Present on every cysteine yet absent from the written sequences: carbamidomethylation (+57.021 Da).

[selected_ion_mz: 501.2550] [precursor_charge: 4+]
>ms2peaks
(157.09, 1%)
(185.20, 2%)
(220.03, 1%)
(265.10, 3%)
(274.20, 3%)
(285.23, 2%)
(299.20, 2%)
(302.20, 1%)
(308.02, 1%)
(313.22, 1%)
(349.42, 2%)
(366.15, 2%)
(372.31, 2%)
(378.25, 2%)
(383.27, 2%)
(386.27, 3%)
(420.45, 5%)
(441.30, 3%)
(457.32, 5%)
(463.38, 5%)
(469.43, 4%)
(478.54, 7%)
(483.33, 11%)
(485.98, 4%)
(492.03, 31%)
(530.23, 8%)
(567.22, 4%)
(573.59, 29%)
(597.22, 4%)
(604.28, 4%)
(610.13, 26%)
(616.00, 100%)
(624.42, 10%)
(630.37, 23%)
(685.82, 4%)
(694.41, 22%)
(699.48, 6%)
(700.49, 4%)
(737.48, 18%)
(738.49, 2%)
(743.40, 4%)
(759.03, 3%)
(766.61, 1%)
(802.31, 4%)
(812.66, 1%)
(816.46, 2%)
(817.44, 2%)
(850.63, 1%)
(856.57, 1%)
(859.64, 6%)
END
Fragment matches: 274.20: y2-NH3; 386.27: y3-H2O; 530.23: y9 2+; 610.13: y17-H2O 3+; 616.00: y17 3+; 630.37: y11 2+ or b13 2+; 694.41: y12 2+; 759.03: y13 2+; 802.31: y14 2+; 859.64: y15 2+
ID: GVGANSEQLSAMNHDSLK[Label:13C(6)15N(2)]K[Label:13C(6)15N(2)], probability 99%
Modifications: a heavy SILAC label on K18 and a heavy SILAC label on K19
Chemical formula: C69[13C]12H136N22[15N]4O30S
Cleavages seen: 6 of 18
Organism: Staphylococcus aureus
Residues the ladder does not order: G1-V2, G3-A4, Q8-S10, A11-K19

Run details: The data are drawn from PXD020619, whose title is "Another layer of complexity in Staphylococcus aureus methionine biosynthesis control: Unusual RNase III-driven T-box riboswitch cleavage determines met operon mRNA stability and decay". Source organism: Staphylococcus aureus subsp. aureus str. Newman. Proteolysis was carried out with trypsin. Fragment m/z values are accurate only to about 0.5.